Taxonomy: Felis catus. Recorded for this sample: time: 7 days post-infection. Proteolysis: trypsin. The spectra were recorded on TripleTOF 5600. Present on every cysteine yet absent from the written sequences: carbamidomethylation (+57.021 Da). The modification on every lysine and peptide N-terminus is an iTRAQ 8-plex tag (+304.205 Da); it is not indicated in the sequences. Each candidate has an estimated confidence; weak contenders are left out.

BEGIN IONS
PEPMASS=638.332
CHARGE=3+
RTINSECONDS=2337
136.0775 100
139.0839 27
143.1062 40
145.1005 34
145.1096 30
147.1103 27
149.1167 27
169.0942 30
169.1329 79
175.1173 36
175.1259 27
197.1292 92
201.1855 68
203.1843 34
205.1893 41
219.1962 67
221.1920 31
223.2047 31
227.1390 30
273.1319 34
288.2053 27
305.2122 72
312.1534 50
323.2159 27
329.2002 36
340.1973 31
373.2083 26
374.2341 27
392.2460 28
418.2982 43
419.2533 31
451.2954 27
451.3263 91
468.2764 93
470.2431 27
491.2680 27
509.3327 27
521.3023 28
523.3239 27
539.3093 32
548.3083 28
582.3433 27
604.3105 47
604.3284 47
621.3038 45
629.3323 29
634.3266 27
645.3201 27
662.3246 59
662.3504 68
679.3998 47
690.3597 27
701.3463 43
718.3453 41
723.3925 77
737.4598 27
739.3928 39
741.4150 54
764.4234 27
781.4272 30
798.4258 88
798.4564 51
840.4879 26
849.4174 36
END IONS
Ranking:
1. YSVSVFQPPFQPGR, probability 0.90
Modified residues: only the fixed ones; Calculated mass: 1912.0150 Da; Intensity explained: 21%; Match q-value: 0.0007; Source protein: ubiquitinyl hydrolase 1 (USP19, A0ABI8ASV5); Species: Felis catus; Residues the ladder does not order: S2-S4, F6-Q7, F10-Q11, P12-G13
Ion assignments: immonium Y = 136.08; y1 = 175.12; y3 = 329.20; b1 = 468.28; y5 = 604.33; y13²⁺ = 723.39; b4 = 741.42; y7 = 798.43; b5 = 840.49